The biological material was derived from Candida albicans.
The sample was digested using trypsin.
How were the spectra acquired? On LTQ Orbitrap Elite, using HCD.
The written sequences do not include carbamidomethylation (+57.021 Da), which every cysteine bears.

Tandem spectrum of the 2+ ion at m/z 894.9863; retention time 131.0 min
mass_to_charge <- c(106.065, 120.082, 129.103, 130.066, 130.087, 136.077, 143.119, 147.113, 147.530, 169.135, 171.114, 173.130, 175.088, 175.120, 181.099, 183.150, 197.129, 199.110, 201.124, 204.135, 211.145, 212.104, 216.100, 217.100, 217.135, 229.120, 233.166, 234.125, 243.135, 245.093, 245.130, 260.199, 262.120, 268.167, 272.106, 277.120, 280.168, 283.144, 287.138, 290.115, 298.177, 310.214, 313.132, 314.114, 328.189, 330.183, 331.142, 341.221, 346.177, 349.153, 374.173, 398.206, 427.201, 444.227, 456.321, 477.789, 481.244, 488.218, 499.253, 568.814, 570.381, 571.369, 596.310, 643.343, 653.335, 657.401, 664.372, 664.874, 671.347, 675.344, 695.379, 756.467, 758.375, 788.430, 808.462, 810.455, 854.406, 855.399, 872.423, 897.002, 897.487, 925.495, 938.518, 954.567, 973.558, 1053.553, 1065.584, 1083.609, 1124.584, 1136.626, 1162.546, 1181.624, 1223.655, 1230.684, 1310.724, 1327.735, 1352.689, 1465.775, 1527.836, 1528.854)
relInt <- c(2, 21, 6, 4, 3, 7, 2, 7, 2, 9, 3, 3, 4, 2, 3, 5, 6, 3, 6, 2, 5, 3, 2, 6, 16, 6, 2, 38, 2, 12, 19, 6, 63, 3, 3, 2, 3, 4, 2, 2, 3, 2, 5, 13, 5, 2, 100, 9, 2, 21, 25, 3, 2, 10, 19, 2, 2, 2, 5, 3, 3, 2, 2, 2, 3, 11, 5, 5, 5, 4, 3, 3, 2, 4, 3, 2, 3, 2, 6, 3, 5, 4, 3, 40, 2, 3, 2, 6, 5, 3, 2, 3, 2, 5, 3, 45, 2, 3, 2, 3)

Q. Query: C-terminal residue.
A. K (lysine).

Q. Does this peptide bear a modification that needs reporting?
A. No reportable modification.

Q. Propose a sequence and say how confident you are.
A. NFSLPFEPTVSNPVIK (confident)

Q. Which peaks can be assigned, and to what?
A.
147.113,y1
260.199,y2
456.321,y4
657.401,y6
756.467,y7
954.567,y9
477.789,y9++
1083.609,y10
1230.684,y11
1327.735,y12
664.372,y12++
262.120,b2
349.153,b3
129.103,y1-H2O
130.087,y1-NH3
245.093,b2-NH3
331.142,b3-H2O
444.227,b4-H2O
234.125,a2
169.135,internal-PV-CO
171.114,internal-PT-CO
173.130,internal-SL-CO
181.099,internal-PT-H2O
183.150,internal-LP-CO
197.129,internal-PV
199.110,internal-PT
201.124,internal-SL
211.145,internal-LP
212.104,internal-NP
217.135,internal-PF-CO
245.130,internal-PF
277.120,internal-FE
280.168,internal-SLP-H2O
298.177,internal-SLP
310.214,internal-PVI
374.173,internal-PFE
398.206,internal-VSNP
499.253,internal-PTVSN
596.310,internal-PTVSNP
671.347,internal-PFEPTV
120.082,imm. F
664.874,y12++ 13C

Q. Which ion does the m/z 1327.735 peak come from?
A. Identity of m/z 1327.735: y12 - the last 12 residues (PFEPTVSNPVIK), charge 1+.